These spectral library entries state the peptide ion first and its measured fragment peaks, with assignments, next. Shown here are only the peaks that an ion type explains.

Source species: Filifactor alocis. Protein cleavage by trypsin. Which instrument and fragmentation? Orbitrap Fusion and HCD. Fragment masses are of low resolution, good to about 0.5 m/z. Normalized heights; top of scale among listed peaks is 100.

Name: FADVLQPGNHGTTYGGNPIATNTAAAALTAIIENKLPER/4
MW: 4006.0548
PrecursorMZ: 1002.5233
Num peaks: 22
334.1 38 b3
401.2 34 y3
405.2 30 a4
433.2 18 b4
546.4 28 b5
674.2 30 b6
675.2 14 b6 isotope
690.3 65 y20+++
760.3 76 y22+++
805.4 25 y15++
840.9 17 y16++
865.4 20 b17++
998.8 63 y8
1034.7 100 y20++
1111.7 89 y9
1139.8 92 y22++
1192.5 28 y35+++
1253.9 16 y25++
1283.6 19 y11
1396.7 16 y12
1467.7 20 y13
1468.8 14 y13 isotope
Estimated confidence: 99%

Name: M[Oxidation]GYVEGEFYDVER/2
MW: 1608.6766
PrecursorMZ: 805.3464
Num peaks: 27
175.1 9 y1
177.1 7 a2
205.1 48 b2
304.1 26 y2
340.1 13 a3
350.1 5 b3-H2O
368.1 100 b3
369.1 13 b3 isotope
403.2 18 y3
439.1 8 a4
467.1 16 b4
518.2 9 y4
568.2 8 a5
596.0 12 b5
681.3 15 y5
682.4 7 y5 isotope
796.3 5 parent-H2O++
828.2 30 y6
829.3 14 y6 isotope
957.5 5 y7
1014.4 64 y8
1125.4 11 y9-H2O
1143.4 81 y9
1144.4 59 y9 isotope
1242.4 48 y10
1243.4 35 y10 isotope
1405.4 5 y11
Estimated confidence: 99%